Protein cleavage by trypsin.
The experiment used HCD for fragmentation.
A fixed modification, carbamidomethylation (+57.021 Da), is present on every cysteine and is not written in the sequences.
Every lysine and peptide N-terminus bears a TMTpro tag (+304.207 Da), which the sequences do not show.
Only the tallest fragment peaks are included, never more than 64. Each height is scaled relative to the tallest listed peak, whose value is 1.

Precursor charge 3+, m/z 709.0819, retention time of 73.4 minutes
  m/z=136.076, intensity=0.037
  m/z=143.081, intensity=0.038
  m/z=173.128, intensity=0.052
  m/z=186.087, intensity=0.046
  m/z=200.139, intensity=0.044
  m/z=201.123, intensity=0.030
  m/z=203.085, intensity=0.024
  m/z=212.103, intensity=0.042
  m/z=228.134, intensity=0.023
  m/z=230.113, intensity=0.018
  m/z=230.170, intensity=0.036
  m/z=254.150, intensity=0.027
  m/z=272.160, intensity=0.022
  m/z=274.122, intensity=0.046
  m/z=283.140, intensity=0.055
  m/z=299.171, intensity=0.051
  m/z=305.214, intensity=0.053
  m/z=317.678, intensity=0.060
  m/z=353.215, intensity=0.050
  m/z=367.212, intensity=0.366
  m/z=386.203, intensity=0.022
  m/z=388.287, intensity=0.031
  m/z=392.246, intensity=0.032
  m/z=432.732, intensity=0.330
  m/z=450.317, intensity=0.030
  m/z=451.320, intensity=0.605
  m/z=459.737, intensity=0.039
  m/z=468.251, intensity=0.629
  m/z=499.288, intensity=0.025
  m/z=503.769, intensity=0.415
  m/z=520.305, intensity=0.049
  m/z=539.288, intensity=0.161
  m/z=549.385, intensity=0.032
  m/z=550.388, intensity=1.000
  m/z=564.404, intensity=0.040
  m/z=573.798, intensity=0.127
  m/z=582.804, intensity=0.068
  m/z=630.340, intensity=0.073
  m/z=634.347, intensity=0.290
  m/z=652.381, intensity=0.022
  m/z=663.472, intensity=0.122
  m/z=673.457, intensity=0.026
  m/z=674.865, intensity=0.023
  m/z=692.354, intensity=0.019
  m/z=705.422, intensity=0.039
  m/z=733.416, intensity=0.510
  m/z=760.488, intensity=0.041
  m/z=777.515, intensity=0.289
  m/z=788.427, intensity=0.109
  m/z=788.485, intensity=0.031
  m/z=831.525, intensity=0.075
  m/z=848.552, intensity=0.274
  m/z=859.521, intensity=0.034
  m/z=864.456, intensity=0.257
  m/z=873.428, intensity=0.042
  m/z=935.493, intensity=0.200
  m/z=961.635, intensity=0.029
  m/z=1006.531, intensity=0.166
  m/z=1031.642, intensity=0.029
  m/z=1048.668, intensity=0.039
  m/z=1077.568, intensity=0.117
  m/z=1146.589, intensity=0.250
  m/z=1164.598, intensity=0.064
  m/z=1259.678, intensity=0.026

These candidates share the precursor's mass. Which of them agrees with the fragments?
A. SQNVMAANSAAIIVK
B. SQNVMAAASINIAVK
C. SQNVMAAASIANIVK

Candidate C, SQNVMAAASIANIVK.

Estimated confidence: high, 99%
Ions assigned:
- 451.320: y1
- 550.388: y2
- 663.472: y3
- 777.515: y4
- 848.552: y5
- 961.635: y6
- 1048.668: y7
- 392.246: b1
- 520.305: b2
- 634.347: b3
- 733.416: b4
- 864.456: b5
- 935.493: b6
- 1006.531: b7
- 1077.568: b8
- 1164.598: b9
- 760.488: y4-NH3
- 831.525: y5-NH3
- 1031.642: y7-NH3
- 1146.589: b9-H2O
- 1259.678: b10-H2O
- 705.422: a4
- 143.081: internal AA
- 173.128: internal SI-CO
- 186.087: internal AN
- 200.139: internal NI-CO
- 201.123: internal SI
- 203.085: internal MA
- 212.103: internal AAS-H2O
- 228.134: internal NI
- 230.113: internal AAS
- 254.150: internal ASI-H2O
- 272.160: internal ASI
- 274.122: internal MAA
- 299.171: internal IAN
- 386.203: internal SIAN
- 305.214: intact tag